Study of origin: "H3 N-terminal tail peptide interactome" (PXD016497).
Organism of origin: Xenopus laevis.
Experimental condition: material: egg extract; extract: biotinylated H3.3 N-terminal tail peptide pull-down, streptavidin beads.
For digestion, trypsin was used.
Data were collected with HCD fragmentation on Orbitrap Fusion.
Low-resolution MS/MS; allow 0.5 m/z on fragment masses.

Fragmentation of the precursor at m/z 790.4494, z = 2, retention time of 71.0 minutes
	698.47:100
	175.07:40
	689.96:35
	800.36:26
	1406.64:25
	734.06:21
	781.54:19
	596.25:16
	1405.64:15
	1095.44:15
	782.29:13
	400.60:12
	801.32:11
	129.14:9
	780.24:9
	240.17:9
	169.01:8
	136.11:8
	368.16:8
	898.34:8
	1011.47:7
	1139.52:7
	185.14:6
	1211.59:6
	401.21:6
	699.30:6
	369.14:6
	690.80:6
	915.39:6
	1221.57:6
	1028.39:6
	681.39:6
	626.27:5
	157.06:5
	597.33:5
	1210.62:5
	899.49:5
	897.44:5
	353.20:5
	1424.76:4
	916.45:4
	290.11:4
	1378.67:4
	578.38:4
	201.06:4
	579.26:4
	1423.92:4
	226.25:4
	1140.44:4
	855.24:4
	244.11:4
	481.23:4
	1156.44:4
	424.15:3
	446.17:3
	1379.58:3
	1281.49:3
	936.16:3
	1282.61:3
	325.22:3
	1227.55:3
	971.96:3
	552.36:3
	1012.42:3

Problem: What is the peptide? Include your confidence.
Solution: IAPAAQLDLQLRDR (0.99)

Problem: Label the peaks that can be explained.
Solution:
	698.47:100 [y12(2+)]
	175.07:40 [y1]
	689.96:35 [?]
	800.36:26 [y6]
	1406.64:25 [?]
	734.06:21 [y13(2+)]
	781.54:19 [parent-H2O(2+)]
	596.25:16 [?]
	1405.64:15 [b13]
	1095.44:15 [?]
	782.29:13 [?]
	400.60:12 [?]
	801.32:11 [y6 isotope]
	129.14:9 [?]
	780.24:9 [b8]
	240.17:9 [?]
	169.01:8 [?]
	136.11:8 [?]
	368.16:8 [?]
	898.34:8 [y7-NH3]
	1011.47:7 [y8-NH3]
	1139.52:7 [y9-NH3]
	185.14:6 [b2]
	1211.59:6 [?]
	401.21:6 [?]
	699.30:6 [?]
	369.14:6 [?]
	690.80:6 [?]
	915.39:6 [y7]
	1221.57:6 [?]
	1028.39:6 [?]
	681.39:6 [?]
	626.27:5 [?]
	157.06:5 [?]
	597.33:5 [?]
	1210.62:5 [y10-NH3]
	899.49:5 [y7-NH3 isotope]
	897.44:5 [y7-H2O]
	353.20:5 [b4]
	1424.76:4 [?]
	916.45:4 [?]
	290.11:4 [y2]
	1378.67:4 [y12-NH3]
	578.38:4 [?]
	201.06:4 [?]
	579.26:4 [?]
	1423.92:4 [?]
	226.25:4 [?]
	1140.44:4 [y9-NH3 isotope]
	855.24:4 [?]
	244.11:4 [?]
	481.23:4 [?]
	1156.44:4 [?]
	424.15:3 [b5]
	446.17:3 [y3]
	1379.58:3 [y12-NH3 isotope]
	1281.49:3 [?]
	936.16:3 [?]
	1282.61:3 [?]
	325.22:3 [a4]
	1227.55:3 [y10]
	971.96:3 [?]
	552.36:3 [b6]
	1012.42:3 [y8-NH3 isotope]

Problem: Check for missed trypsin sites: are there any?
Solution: missed=1; after R12.